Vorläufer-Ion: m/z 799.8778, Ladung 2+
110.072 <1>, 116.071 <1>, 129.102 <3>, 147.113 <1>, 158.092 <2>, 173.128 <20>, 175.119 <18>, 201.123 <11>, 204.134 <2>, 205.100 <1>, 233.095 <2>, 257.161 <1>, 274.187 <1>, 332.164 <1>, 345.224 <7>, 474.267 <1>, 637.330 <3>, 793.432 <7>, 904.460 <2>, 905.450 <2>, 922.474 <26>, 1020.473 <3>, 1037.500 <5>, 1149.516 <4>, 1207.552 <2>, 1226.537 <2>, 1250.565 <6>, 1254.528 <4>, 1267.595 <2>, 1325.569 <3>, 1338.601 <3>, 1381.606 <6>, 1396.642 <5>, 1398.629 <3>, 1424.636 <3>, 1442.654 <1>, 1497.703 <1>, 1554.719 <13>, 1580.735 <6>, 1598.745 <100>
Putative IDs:
1. TVMTEDERYEAVR (confidence 99%)
Modifications: none; Elemental formula: C66H107N19O25S; Monoisotopic mass: 1597.7406 Da; Error: +0.3 ppm; Intensity explained: 89%; Backbone bonds with an ion: 11 of 12; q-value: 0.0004
Peak labels: y1-NH3 (158.092), a2 (173.128), y1 (175.119), b2 (201.123), int MT-CO (205.100), int MT (233.095), y2-NH3 (257.161), y2 (274.187), b3 (332.164), y3 (345.224), y4 (474.267), y5 (637.330), y6 (793.432), y7-H2O (904.460), y7-NH3 (905.450), y7 (922.474), y8-NH3 (1020.473), y8 (1037.500), y9-NH3 (1149.516), a10 (1226.537), y10-NH3 (1250.565), b10 (1254.528), y10 (1267.595), b11 (1325.569), y11-NH3 (1381.606), a12 (1396.642), y11 (1398.629), b12 (1424.636), y12 (1497.703), p (1598.745)

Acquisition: The study's record names Spodoptera frugiperda and Trichoplusia ni. Protease: trypsin. Fragment m/z values are singly charged equivalents where a charge could be assigned, and as recorded otherwise.